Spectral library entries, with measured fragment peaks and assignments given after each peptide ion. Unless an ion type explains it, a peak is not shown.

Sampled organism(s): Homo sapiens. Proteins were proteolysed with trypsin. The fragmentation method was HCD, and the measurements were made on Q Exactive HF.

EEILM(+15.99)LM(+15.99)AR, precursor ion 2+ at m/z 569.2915
86.097 (100) [Imm-L/I]
175.120 (17) [y1]
84.045 (12) [Imm-E-18]
259.093 (10) [b2]
102.056 (10) [a1]
653.319 (8) [y5]
702.401 (8) [y6-64]
506.276 (7) [y4]
589.315 (6) [y5-64]
231.098 (5) [a2]
766.406 (5) [y6]
241.083 (5) [b2-18]
ID confidence: 99%